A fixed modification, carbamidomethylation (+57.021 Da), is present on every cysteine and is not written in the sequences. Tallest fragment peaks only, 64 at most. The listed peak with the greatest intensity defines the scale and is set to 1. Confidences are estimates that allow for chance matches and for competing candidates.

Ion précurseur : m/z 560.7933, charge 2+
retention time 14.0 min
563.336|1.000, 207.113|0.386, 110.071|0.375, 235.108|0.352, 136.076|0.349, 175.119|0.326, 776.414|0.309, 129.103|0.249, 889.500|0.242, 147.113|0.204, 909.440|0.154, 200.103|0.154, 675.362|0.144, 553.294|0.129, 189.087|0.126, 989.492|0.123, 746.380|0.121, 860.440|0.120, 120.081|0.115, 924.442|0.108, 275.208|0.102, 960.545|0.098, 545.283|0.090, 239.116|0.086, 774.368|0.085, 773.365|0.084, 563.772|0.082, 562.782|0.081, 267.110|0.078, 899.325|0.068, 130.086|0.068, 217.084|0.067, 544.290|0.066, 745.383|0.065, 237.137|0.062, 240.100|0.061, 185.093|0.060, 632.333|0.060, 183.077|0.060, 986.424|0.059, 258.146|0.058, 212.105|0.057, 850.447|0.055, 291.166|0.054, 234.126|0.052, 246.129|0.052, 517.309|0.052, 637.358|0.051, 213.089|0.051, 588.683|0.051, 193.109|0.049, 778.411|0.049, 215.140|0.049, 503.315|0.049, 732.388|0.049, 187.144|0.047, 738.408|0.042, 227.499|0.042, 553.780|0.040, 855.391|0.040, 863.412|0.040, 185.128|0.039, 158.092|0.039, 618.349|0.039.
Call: CALTGDEVKK
Conf.: good, 90%
Intensity explained: 19%
Source protein: 40S ribosomal protein S4 (E1BGR7)
Protein positions: 59-68
Precursor neutral mass: 1119.572 Da
Stretches of unproven order: E7-V8
Labelled peaks: y1-H2O = 129.10; y1-NH3 = 130.09; y1 = 147.11; y2 = 275.21; y4 = 503.32; y5 = 618.35; y6 = 675.36; y7 = 776.41; y8 = 889.50; y9 = 960.55

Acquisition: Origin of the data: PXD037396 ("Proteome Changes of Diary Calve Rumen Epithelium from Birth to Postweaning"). The analysed material came from Bos taurus. Cleavage enzyme: trypsin. Instrument = Q Exactive HF; fragmentation = HCD.